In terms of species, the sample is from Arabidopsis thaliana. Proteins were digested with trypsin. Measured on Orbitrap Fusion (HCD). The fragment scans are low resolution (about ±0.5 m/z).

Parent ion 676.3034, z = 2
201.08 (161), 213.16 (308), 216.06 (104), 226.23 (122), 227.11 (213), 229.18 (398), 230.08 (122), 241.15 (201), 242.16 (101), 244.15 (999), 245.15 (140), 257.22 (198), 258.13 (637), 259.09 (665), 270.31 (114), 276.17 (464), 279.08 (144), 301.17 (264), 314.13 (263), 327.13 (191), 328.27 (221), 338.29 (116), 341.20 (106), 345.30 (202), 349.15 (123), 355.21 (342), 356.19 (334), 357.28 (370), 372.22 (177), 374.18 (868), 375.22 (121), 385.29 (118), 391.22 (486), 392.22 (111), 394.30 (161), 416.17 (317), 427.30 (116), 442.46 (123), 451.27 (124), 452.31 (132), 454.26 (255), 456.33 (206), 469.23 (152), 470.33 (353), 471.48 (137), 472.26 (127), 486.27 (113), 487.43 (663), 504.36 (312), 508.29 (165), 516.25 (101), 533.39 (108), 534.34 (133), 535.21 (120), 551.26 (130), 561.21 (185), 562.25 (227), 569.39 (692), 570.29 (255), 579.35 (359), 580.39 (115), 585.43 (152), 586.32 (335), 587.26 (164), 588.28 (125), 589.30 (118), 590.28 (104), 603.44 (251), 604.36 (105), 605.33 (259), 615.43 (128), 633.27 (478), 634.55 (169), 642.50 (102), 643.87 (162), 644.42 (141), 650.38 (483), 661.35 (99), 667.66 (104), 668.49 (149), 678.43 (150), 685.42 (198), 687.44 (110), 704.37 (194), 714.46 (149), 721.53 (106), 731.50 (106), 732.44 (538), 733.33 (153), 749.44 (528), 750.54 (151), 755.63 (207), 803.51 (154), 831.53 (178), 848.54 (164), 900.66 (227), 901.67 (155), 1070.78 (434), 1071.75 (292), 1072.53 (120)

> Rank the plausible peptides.
YDDNAAVVIDQE
Probability: 99%

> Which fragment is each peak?
276.17 is y2; 391.22 is y3; 392.22 is y3+i; 394.30 is b3; 504.36 is y4; 508.29 is b4; 561.21 is b5-H2O; 562.25 is b5-NH3; 579.35 is b5; 580.39 is b5+i; 585.43 is y5-H2O; 603.44 is y5; 604.36 is y5+i; 650.38 is b6; 667.66 is precursor-H2O^2; 685.42 is y6-NH3; 732.44 is b7-NH3; 733.33 is b7-NH3+i; 749.44 is b7; 750.54 is b7+i; 848.54 is b8

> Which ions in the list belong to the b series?
b3, b4, b5, b6, b7 and b8.

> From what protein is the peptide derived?
Large ribosomal subunit protein uL14c (rpl14, P56792), residues 79 to 90.